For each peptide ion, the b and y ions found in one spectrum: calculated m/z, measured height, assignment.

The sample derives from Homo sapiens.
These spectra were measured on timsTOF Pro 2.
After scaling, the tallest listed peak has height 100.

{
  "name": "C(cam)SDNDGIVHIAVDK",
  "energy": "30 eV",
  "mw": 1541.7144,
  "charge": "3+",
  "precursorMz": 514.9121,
  "mz_values": [361.208,363.097,391.232,432.245,477.140,533.798,545.329,592.167,648.333,682.388,691.849,698.812,781.457,951.562,1066.589],
  "intensity_values": [62,25,100,73,31,35,44,43,74,37,84,46,46,47,43],
  "ann": ["y_3","b_3","y_7^2","y_4","b_4","y_10^2","y_5","b_5","y_12^2","y_6","y_13^2","b_13^2","y_7","y_9","y_10"]
}

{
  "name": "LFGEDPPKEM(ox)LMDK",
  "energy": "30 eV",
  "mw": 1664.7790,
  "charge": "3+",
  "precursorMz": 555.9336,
  "mz_values": [261.160,393.180,455.722,506.264,552.775,562.251,580.768,610.289,653.300,674.810,703.321,776.855,782.342,1007.490,1104.543,1273.613],
  "intensity_values": [33,22,25,33,28,31,33,28,22,26,100,65,18,14,31,18],
  "ann": ["b_2","y_3","y_7^2","y_4","y_9^2","b_5","b_10^2","y_10^2","y_5","y_11^2","y_12^2","y_13^2","y_6","y_8","y_9","b_11"]
}

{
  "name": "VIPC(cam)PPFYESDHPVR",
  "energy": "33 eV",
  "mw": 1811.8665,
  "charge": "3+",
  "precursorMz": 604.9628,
  "mz_values": [371.240,508.299,575.270,623.326,623.796,672.323,710.358,752.338,800.864,839.401,1002.464,1149.532,1246.585,1343.638],
  "intensity_values": [31,36,32,19,26,100,19,32,79,12,23,6,11,11],
  "ann": ["y_3","y_4","y_9^2","y_5","y_10^2","y_11^2","y_6","y_12^2","y_13^2","y_7","y_8","y_9","y_10","y_11"]
}

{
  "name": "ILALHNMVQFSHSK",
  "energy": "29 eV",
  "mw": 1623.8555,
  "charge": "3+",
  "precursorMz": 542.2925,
  "mz_values": [147.113,227.175,371.204,397.223,458.236,548.355,605.304,607.790,662.398,664.332,699.851,733.363,756.393,793.439,832.431,892.507,963.472,1077.515,1214.573],
  "intensity_values": [3,50,50,46,42,10,59,55,35,53,100,29,72,42,28,27,32,15,22],
  "ann": ["y_1","b_2","y_3","b_7^2","y_4","b_5","y_5","y_10^2","b_6","y_11^2","y_12^2","y_6","y_13^2","b_7","y_7","b_8","y_8","y_9","y_10"]
}

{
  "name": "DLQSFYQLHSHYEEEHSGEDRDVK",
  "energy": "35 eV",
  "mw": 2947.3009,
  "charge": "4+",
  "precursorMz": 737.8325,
  "mz_values": [229.118,357.177,444.209,453.220,517.309,521.749,591.277,632.336,650.792,715.313,754.341,761.379,796.845,818.400,865.374,889.394,905.432,908.890,977.420,1033.962,1042.491,1179.523],
  "intensity_values": [60,63,52,83,44,100,38,39,70,15,23,29,56,37,57,42,51,55,39,37,48,36],
  "ann": ["b_2","b_3","b_4","y_8^2","y_4","y_9^2","b_5","y_5","y_11^2","y_12^2","b_6","y_6","y_13^2","y_7","y_14^2","b_14^2","y_8","y_15^2","y_16^2","y_17^2","y_9","y_19^2"]
}

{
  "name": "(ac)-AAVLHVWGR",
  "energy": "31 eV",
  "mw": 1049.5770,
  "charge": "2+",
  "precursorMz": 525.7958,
  "mz_values": [284.160,517.288,767.431,866.500,937.537],
  "intensity_values": [93,100,100,67,69],
  "ann": ["b_3","y_4","y_6","y_7","y_8"]
}

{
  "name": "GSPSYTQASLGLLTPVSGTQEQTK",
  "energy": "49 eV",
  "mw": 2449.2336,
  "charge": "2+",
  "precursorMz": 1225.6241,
  "mz_values": [792.352,878.421,1074.543,1175.590,1288.674,1376.706,1458.780],
  "intensity_values": [62,58,80,54,100,72,68],
  "ann": ["b_8","y_8","y_10","y_11","y_12","b_14","y_14"]
}

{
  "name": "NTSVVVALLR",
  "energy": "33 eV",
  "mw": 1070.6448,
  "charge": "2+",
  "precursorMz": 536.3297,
  "mz_values": [288.203,303.130,401.287,402.198,472.324,501.267,571.393,670.461,671.372,769.529,856.561,957.609],
  "intensity_values": [24,17,2,17,56,29,40,100,21,47,65,26],
  "ann": ["y_2","b_3","y_3","b_4","y_4","b_5","y_5","y_6","b_7","y_7","y_8","y_9"]
}

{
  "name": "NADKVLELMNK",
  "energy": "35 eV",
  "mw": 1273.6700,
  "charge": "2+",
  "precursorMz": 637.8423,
  "mz_values": [261.156,301.114,392.196,505.280,528.278,634.323,641.362,747.407,770.404,846.475,883.488,974.570,1014.529,1089.597,1128.572],
  "intensity_values": [24,73,68,93,100,6,31,72,64,47,47,63,48,27,25],
  "ann": ["y_2","b_3","y_3","y_4","b_5","y_5","b_6","y_6","b_7","y_7","b_8","y_8","b_9","y_9","b_10"]
}

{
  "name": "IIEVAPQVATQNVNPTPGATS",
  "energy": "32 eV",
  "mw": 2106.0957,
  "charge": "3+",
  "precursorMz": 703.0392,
  "mz_values": [356.218,432.209,455.286,526.324,533.257,630.309,744.352,751.435,843.421,850.503,921.540,1150.647,1186.570,1264.690],
  "intensity_values": [42,100,52,54,32,47,36,27,21,21,34,23,32,31],
  "ann": ["b_3","y_5","b_4","b_5","y_6","y_7","y_8","b_7","y_9","b_8","b_9","b_11","y_12","b_12"]
}

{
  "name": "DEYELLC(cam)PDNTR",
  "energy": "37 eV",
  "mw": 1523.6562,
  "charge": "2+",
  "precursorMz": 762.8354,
  "mz_values": [245.077,408.140,505.237,537.183,602.289,650.267,762.320,763.351,875.404,923.382,988.488,1117.531],
  "intensity_values": [50,52,23,58,78,43,100,25,32,30,30,17],
  "ann": ["b_2","b_3","y_4","b_4","y_5","b_5","y_6","b_6","y_7","b_7","y_8","y_9"]
}

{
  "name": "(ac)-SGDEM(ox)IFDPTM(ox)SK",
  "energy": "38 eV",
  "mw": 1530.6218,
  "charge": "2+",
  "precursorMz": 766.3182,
  "mz_values": [234.145,302.098,431.141,578.176,579.281,691.260,694.308,841.376,1101.495],
  "intensity_values": [49,45,45,100,59,56,50,56,25],
  "ann": ["y_2","b_3","b_4","b_5","y_5","b_6","y_6","y_7","y_9"]
}